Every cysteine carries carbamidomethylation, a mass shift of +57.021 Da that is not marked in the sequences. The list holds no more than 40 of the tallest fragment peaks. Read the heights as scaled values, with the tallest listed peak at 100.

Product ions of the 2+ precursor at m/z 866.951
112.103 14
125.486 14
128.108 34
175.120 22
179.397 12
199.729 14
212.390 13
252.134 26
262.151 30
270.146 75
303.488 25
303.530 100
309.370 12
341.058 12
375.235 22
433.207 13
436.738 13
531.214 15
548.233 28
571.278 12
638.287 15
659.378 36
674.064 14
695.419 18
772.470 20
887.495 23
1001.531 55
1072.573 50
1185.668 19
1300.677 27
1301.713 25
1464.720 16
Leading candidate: [Acetyl]-LNYDLANDLGNLLSR (85%)
Elemental formula: C75H121N21O26
Calculated mass: 1731.8792 Da
Backbone bonds with an ion: 11 of 14
Protein: Methionine--tRNA ligase (metG, A0ABT6TER2)
Explained peaks:
a1	128.108
y1	175.120
b2-H2O	252.134
y2	262.151
b2	270.146
y3	375.235
b3	433.207
b4-NH3	531.214
b4	548.233
y6	659.378
y7	772.470
y8	887.495
y9	1001.531
y10	1072.573
y11	1185.668
y12	1300.677

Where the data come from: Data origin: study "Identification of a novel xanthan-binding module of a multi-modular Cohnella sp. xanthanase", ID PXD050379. The sample originates from Cohnella sp. Sample details: strain: 56 VKM B-36720; genome: JAZDQE000000000; material: culture supernatant (secretome); extract: in-gel tryptic digest. Proteins were subjected to digestion with trypsin. The instrument in this experiment was Q Exactive HF; ions were fragmented by HCD.